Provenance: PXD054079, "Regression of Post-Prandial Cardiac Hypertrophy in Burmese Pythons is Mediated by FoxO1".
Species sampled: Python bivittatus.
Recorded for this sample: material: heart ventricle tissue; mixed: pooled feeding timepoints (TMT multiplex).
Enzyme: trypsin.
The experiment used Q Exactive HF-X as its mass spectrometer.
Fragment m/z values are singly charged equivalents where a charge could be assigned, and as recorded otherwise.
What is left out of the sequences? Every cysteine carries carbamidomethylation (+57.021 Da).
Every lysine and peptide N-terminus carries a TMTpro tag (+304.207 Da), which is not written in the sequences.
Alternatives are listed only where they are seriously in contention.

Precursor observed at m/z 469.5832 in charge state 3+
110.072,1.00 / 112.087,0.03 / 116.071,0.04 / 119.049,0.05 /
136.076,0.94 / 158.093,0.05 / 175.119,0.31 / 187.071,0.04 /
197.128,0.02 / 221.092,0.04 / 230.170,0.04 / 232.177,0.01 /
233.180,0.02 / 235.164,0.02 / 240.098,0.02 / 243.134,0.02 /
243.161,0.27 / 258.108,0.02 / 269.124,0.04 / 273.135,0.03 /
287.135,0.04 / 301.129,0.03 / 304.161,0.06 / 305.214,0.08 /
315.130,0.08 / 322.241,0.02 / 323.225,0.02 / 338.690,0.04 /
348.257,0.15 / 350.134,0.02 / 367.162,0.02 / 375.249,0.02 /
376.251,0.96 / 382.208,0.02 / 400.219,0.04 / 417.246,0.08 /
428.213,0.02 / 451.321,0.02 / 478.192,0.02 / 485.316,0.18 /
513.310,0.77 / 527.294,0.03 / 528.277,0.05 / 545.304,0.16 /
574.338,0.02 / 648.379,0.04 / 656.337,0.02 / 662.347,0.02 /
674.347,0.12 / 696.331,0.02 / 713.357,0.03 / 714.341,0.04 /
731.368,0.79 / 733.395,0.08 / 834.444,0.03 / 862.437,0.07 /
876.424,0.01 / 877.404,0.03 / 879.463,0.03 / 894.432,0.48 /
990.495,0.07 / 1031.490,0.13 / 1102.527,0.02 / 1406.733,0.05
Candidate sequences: {"AHYGEQLER": "99%"}
Elemental formula: C55[13C]7H96N16[15N]2O19 | Calculated mass: 1405.7275 Da | Precursor mass error: +0.2 ppm | Explained intensity: 91% | Cleavages seen: 8 of 8 | From protein: DnaJ homolog subfamily C member 30, mitochondrial (DNAJC30, A0A9F2R277) | Protein positions: 179-187 | Taxon: Python bivittatus | Measured neutral mass: 1405.728 Da
Matched peaks:
110.072  imm H
112.087  imm R-NH3
136.076  imm Y
158.093  y1-NH3
175.119  y1
187.071  internal GE
221.092  internal YG
240.098  internal EQ-H2O
243.134  internal LE
258.108  internal EQ
273.135  internal HY-CO
287.135  y2-NH3
301.129  internal HY
304.161  y2
305.214  cleaved tag
315.130  internal GEQ
338.690  b3^2
348.257  a1
350.134  internal YGE
376.251  b1
400.219  y3-NH3
417.246  y3
428.213  internal GEQL
478.192  internal YGEQ
485.316  a2
513.310  b2
527.294  y4-H2O
528.277  y4-NH3
545.304  y4
648.379  a3
656.337  y5-H2O
674.347  y5
713.357  y6-H2O
714.341  y6-NH3
731.368  y6
733.395  b4
834.444  a5
862.437  b5
876.424  y7-H2O
877.404  y7-NH3
894.432  y7
990.495  b6
1031.490  y8
1406.733  precursor